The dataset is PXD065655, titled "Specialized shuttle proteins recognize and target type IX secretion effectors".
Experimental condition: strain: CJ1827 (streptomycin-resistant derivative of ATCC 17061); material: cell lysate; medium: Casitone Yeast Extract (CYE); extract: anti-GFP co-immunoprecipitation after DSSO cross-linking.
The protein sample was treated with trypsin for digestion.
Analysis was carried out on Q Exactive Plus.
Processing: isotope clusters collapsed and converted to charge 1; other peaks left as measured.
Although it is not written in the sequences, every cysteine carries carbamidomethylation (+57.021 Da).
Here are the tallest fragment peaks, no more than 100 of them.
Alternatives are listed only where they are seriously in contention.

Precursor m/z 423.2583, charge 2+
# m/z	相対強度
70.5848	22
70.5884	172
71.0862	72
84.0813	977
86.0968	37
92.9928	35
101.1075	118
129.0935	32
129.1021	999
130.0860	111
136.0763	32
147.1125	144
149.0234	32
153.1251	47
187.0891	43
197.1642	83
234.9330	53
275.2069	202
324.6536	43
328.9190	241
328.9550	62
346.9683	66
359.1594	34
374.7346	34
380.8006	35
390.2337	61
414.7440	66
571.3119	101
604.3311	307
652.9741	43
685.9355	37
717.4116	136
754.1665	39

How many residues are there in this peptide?
Number of residues: 7.

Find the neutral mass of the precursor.
Taking the proton mass 1.00728 off the m/z and then multiplying by 2 gives 844.502 Da.

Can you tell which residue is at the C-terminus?
K, that is, lysine.

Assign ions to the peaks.
147.1125	y1
275.2069	y2
390.2337	y3
604.3311	y5
717.4116	y6
571.3119	b5
129.1021	y1-18
130.0860	y1-17
101.1075	a1
414.7440	parent-17(2+)
84.0813	immonium K-17
86.0968	immonium L/I

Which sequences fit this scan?
KIVDDKK
Certainty: 99%

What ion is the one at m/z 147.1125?
m/z 147.1125, ion y1, the last residue (K), charge 1+.